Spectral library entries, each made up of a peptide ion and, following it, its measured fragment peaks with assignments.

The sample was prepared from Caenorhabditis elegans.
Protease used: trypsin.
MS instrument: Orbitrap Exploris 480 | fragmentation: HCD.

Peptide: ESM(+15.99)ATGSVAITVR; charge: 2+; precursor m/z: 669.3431
120.080 : 18;
126.668 : 5;
129.102 : 12;
136.075 : 21;
145.060 : 7 <internal GS>;
175.118 : 24 <y1>;
183.112 : 6 <internal TV-H2O>;
197.127 : 8 <internal IT-H2O>;
199.181 : 6;
201.122 : 6 <internal TV>;
215.138 : 5 <internal IT>;
219.079 : 10 <internal M(+15.99)A>;
227.175 : 10;
316.095 : 6;
328.095 : 37;
346.105 : 42 <b3-H2O>;
364.116 : 12 <b3>;
375.234 : 25 <y3>;
389.149 : 9;
417.144 : 12 <b4-H2O>;
435.156 : 6 <b4>;
454.192 : 7;
475.219 : 9;
488.318 : 9 <y4>;
497.250 : 8;
518.188 : 11 <b5-H2O>;
538.735 : 7;
558.558 : 6;
559.357 : 29 <y5>;
561.300 : 6 <y11^2>;
616.295 : 7;
628.325 : 7;
635.283 : 6;
644.243 : 7;
646.795 : 7;
651.329 : 7;
652.341 : 6;
658.422 : 14 <y6>;
660.309 : 12;
660.808 : 12;
745.461 : 14 <y7>;
746.449 : 8;
789.247 : 7;
802.473 : 100 <y8>;
812.390 : 11;
852.369 : 7;
903.521 : 79 <y9>;
936.321 : 15;
956.545 : 7 <y10-H2O>;
974.557 : 47 <y10>;
1064.397 : 11
ID confidence: high

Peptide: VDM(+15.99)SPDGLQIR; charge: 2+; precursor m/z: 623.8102
120.080 : 4;
129.101 : 8;
136.075 : 7;
147.112 : 4;
160.459 : 3;
175.118 : 19 <y1>;
182.044 : 3;
185.165 : 10;
187.107 : 5 <a2>;
197.128 : 3;
199.071 : 4;
199.179 : 7;
200.139 : 6;
201.123 : 4;
207.078 : 4 <internal M(+15.99)S-CO>;
213.084 : 3 <internal PD>;
215.100 : 14 <b2>;
235.075 : 11 <internal M(+15.99)S>;
240.097 : 4;
261.155 : 4;
263.069 : 16 <internal DM(+15.99)>;
288.203 : 5 <y2>;
298.137 : 3 <b3-CH4SO>;
332.090 : 4 <internal DM(+15.99)S-H2O>;
339.163 : 4;
350.103 : 7 <internal DM(+15.99)S>;
362.137 : 16 <b3>;
395.202 : 5;
399.725 : 13 <y7^2>;
416.261 : 7 <y3>;
434.235 : 7 <y8-H2O^2>;
443.246 : 4 <y8^2>;
449.168 : 6 <b4>;
462.228 : 4;
507.749 : 6 <y9-H2O^2>;
508.251 : 10 <y9-NH3^2>;
516.757 : 4 <y9^2>;
565.261 : 5 <y10-H2O^2>;
577.307 : 4;
582.794 : 4;
583.304 : 5;
586.367 : 21 <y5>;
591.797 : 5;
606.302 : 4;
614.806 : 14 <precursor-H2O^2>;
618.964 : 12;
619.292 : 7;
652.313 : 5;
691.350 : 5;
701.387 : 11 <y6>;
736.454 : 3;
776.400 : 6;
777.393 : 4;
798.444 : 100 <y7>;
799.271 : 5;
816.384 : 5;
867.465 : 9 <y8-H2O>;
876.428 : 6;
885.472 : 52 <y8>;
918.493 : 5;
968.510 : 9 <y9-CH4SO>;
1032.506 : 9 <y9>;
1147.526 : 7 <y10>;
1234.992 : 4
ID confidence: high

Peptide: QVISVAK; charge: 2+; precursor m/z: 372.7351
120.080 : 14;
129.102 : 51 <y1-H2O>;
130.086 : 25 <y1-NH3>;
136.075 : 9;
143.117 : 46;
147.112 : 53 <y1>;
155.117 : 4;
159.076 : 8;
159.112 : 5 <internal SV-CO>;
175.118 : 14;
182.127 : 22;
183.112 : 55;
185.165 : 5;
187.107 : 7 <internal SV>;
199.180 : 41;
200.138 : 33 <a2>;
201.121 : 9 <y2-NH3>;
204.133 : 12;
210.123 : 13 <b2-H2O>;
211.106 : 6 <b2-NH3>;
214.154 : 6;
218.149 : 50 <y2>;
227.173 : 8;
228.134 : 7 <b2>;
235.107 : 8;
242.133 : 8;
246.156 : 4;
258.107 : 5;
259.171 : 10 <y5^2>;
260.646 : 5;
282.181 : 7;
300.191 : 4 <y3-NH3>;
303.177 : 7;
315.717 : 4;
317.217 : 21 <y3>;
323.206 : 4 <b3-H2O>;
339.175 : 5;
363.727 : 77 <precursor-H2O^2>;
386.213 : 5;
389.248 : 7;
392.228 : 6;
393.213 : 7;
404.182 : 4;
404.248 : 69 <y4>;
410.238 : 11 <b4-H2O>;
423.234 : 8;
432.239 : 4;
483.263 : 7;
491.296 : 14;
503.282 : 11;
504.278 : 4;
509.307 : 11 <b5-H2O>;
517.338 : 100;
520.282 : 5;
540.287 : 5;
574.316 : 15;
577.311 : 5;
578.307 : 4;
580.343 : 7 <b6-H2O>;
586.320 : 5;
597.342 : 5;
616.400 : 5 <y6>;
630.446 : 10;
632.366 : 7
ID confidence: high

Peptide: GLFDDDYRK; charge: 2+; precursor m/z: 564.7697
120.069 : 6;
120.080 : 100 <imm. F>;
120.090 : 7;
129.102 : 26 <y1-H2O>;
130.086 : 7 <y1-NH3>;
136.075 : 14 <imm. Y>;
141.101 : 5;
143.117 : 70 <a2>;
147.112 : 10 <y1>;
171.112 : 21 <b2>;
173.054 : 8;
175.118 : 20;
199.180 : 29;
207.112 : 9;
226.117 : 9;
227.175 : 7;
233.165 : 5;
235.107 : 12 <internal FD-CO>;
235.142 : 5;
244.091 : 12;
246.179 : 5;
263.101 : 8 <internal FD>;
290.145 : 16;
338.180 : 9;
348.670 : 8 <y5^2>;
466.274 : 25 <y3>;
479.713 : 44 <y7^2>;
508.760 : 7;
528.786 : 17;
536.260 : 5 <y8^2>;
547.247 : 6;
556.307 : 6;
559.274 : 7;
580.305 : 5;
581.298 : 17 <y4>;
594.309 : 8;
595.312 : 12;
596.305 : 10;
613.340 : 11;
615.089 : 7;
624.240 : 10;
683.264 : 7;
696.328 : 27 <y5>;
710.377 : 5;
717.371 : 11;
718.372 : 13;
771.310 : 19;
793.342 : 6 <y6-H2O>;
800.378 : 6;
801.372 : 7;
811.354 : 59 <y6>;
825.401 : 6;
831.449 : 10;
834.428 : 13;
868.392 : 6;
885.515 : 12;
886.462 : 5;
899.424 : 5;
900.438 : 10;
901.435 : 19;
902.459 : 5;
940.379 : 5;
958.421 : 56 <y7>;
964.487 : 5
ID confidence: high

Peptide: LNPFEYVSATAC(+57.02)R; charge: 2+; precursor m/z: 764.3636
129.102 : 27;
133.061 : 16;
136.075 : 14 <imm. Y>;
137.422 : 12;
156.235 : 11;
159.519 : 10;
203.064 : 14;
204.453 : 12;
212.100 : 15;
217.133 : 26;
226.118 : 15;
228.133 : 22 <b2>;
245.126 : 18;
369.260 : 12;
374.169 : 19 <y7-NH3^2>;
477.860 : 13;
482.306 : 100;
491.765 : 15;
527.290 : 14;
537.228 : 15;
578.271 : 12 <y5>;
581.374 : 33;
597.813 : 14;
606.317 : 12;
613.333 : 15;
639.869 : 15;
651.308 : 19;
652.409 : 60;
653.846 : 16;
665.301 : 44 <y6>;
666.365 : 20;
708.904 : 14;
709.391 : 14;
731.157 : 13;
741.385 : 38;
751.486 : 35;
756.930 : 13;
854.472 : 19;
880.529 : 29;
927.426 : 40 <y8>;
967.551 : 55;
982.534 : 41;
983.520 : 18;
999.037 : 16;
1053.577 : 17;
1056.470 : 41 <y9>;
1057.497 : 13;
1080.627 : 16;
1110.572 : 15;
1193.627 : 22;
1203.533 : 13 <y10>;
1211.594 : 13;
1300.612 : 18 <y11>
ID confidence: high